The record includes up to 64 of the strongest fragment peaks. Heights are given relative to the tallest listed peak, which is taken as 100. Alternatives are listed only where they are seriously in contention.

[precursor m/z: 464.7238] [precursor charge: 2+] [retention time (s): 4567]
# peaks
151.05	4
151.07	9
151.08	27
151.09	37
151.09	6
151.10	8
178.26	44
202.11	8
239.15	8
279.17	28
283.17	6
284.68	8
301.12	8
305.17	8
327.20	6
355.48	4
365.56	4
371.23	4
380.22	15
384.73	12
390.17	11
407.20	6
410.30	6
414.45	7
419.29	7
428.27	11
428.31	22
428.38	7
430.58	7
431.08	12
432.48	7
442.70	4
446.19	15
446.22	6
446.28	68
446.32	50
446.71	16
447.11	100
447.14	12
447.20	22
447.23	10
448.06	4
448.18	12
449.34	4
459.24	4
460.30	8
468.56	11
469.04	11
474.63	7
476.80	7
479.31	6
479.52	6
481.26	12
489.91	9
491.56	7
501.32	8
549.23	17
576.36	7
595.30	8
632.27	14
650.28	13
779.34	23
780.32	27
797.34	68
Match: DAFNTTFI [uncertain]
Fragment annotation:
y2+	279.17
y3+	380.22
b4+	448.18
y4+	481.26
b5+	549.23
y5+	595.30
b6-H2O+	632.27
b6+	650.28
b7-H2O+	779.34
b7-NH3+	780.32
b7+	797.34

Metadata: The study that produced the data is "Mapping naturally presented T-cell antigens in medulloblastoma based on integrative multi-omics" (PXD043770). Biological source: Homo sapiens. Recorded for this sample: material: brain tumor tissue; clinical group: medulloblastoma; extract: HLA class I immunoprecipitation (W6/32). The peptides were measured without protease digestion. Run on Orbitrap Fusion Lumos, fragmented with CID.